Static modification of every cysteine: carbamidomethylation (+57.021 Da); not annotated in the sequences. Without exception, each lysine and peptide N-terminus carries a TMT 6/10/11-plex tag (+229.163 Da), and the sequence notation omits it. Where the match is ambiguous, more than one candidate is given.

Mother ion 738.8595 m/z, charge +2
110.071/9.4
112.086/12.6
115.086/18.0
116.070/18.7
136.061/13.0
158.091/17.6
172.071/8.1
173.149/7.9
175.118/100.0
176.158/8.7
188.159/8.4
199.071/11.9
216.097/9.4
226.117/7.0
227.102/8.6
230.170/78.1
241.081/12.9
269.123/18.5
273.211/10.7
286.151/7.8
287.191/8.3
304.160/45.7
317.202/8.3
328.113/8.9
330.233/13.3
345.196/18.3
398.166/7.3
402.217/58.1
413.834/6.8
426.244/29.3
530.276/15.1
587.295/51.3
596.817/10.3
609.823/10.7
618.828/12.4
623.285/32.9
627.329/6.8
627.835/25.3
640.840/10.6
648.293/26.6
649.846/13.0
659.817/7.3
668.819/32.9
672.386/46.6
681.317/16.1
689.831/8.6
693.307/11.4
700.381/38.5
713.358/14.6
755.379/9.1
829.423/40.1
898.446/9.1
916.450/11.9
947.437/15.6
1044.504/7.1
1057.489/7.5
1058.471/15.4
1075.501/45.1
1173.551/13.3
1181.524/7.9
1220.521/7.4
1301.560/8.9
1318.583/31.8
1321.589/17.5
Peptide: GDQGIESQEER (0.99)
Chemical formula: C56[13C]4H98N17[15N]O25 | Theoretical neutral mass: 1475.7055 Da | Share of listed intensity explained: 55% | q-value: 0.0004 | Source protein: Serine/threonine-protein kinase 40 (STK40, Q8N2I9) | Location: 74-84 | Organism: Homo sapiens | Observed mass: 1475.704 Da | Order not shown by the fragments: none
Labelled peaks: 175.118 is y1 | 230.170 is tag ion | 402.217 is b2 | 587.295 is b4 | 672.386 is a5 | 304.160 is y2 | 1075.501 is y9 | 829.423 is b6 | 700.381 is b5 | 648.293 is y5 | 158.091 is y1-NH3 | 947.437 is y8 | 1058.471 is y9-NH3 | 530.276 is b3 | 1173.551 is b9 | 112.086 is immonium R-NH3 | 916.450 is b7 | 216.097 is int(SQ) | 898.446 is b7-H2O | 287.191 is b1 | 286.151 is y2-H2O | 1057.489 is y9-H2O | 1044.504 is b8

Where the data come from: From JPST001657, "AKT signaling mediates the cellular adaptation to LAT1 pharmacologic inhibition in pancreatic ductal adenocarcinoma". The sample material stems from Homo sapiens. For digestion, trypsin was used. These spectra were measured on Q Exactive.